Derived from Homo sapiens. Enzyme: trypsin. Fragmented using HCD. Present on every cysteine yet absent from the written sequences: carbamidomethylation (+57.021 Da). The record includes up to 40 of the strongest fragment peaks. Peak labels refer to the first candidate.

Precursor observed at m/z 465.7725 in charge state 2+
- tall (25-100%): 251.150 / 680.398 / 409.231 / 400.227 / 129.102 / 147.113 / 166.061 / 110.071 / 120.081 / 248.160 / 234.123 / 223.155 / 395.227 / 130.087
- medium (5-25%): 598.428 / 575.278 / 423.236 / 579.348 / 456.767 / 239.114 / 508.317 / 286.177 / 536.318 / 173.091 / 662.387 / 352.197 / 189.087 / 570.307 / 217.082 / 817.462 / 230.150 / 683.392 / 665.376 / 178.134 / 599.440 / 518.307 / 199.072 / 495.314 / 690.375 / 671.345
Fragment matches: 147.113 y(1), 248.160 y(2), 395.227 y(3), 508.317 y(4), 579.348 y(5), 680.398 y(6), 817.462 y(7), 409.231 y(7) 2+, 251.150 b(2), 352.197 b(3), 423.236 b(4), 536.318 b(5), 683.392 b(6), 129.102 y(1)-H2O, 130.087 y(1)-NH3, 230.150 y(2)-H2O, 662.387 y(6)-H2O, 400.227 y(7)-H2O 2+, 518.307 b(5)-H2O, 665.376 b(6)-H2O, 223.155 a(2), 456.767 precursor-H2O 2+, 173.091 internal TA, 239.114 internal HT, 286.177 internal TAL, 110.071 imm. H, 120.081 imm. F
Proposed sequence: LHTALFTK
Reliability: 0.99
Mods: none | Calculated mass: 929.5335 Da | Error: -3.2 ppm | Share of listed intensity explained: 80% | Protein: Phosphatidylinositol 3,4,5-trisphosphate-dependent Rac exchanger 1 protein (PREX1, Q8TCU6) | Protein positions: 1463-1470 | Neutral mass: 929.530 Da | Order not fixed by the main ion series: none